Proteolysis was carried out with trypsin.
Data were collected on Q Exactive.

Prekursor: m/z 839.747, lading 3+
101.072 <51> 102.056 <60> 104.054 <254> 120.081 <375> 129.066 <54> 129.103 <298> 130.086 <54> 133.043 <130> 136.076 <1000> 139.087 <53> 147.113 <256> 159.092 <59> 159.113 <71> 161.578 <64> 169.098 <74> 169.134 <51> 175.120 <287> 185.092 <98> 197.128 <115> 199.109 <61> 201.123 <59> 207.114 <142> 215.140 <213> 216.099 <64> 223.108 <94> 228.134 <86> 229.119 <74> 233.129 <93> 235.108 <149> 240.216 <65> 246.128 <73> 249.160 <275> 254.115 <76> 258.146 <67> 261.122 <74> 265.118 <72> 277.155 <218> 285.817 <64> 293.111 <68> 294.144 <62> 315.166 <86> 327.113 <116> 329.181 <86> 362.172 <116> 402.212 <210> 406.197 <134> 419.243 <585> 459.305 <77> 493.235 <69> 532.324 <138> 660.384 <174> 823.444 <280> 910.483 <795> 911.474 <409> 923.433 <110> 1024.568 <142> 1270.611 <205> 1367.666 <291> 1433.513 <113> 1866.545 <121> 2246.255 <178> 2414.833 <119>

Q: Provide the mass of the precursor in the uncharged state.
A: Neutral mass: 2516.219 Da; formula: (m/z − 1.00728) × 3.

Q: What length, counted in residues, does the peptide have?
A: 21 amino acid residues.

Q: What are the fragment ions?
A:
175.120,y1 +R
419.243,y3 +PF
532.324,y4 +I
660.384,y5 +Q
823.444,y6 +Y
910.483,y7 +S
1270.611,y10 +SC[Carbamidomethyl]I
1367.666,y11 +P
277.155,b2 +IY
406.197,b3 +E
402.212,y3-NH3
249.160,a2
185.092,int. PS
201.123,int. LS
216.099,int. SQ
228.134,int. QV
229.119,int. VE
265.118,int. YE-CO
293.111,int. YE
315.166,int. SQV
329.181,int. LSQ
101.072,imm(Q)
102.056,imm(E)
104.054,imm(M)
120.081,imm(F)
133.043,imm(C(cam))
136.076,imm(Y)

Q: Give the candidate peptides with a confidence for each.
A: IYELSQVEGMPSC[Carbamidomethyl]ISYQIPFR
Est. probability: 99%
Other possibilities: nothing close

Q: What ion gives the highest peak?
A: m/z 136.076 represents imm(Y), namely the immonium ion of tyrosine.

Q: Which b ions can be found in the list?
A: b2 and b3.

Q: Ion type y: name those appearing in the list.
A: y1, y3, y4, y5, y6, y7, y10 and y11.

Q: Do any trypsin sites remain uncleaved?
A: No missed sites.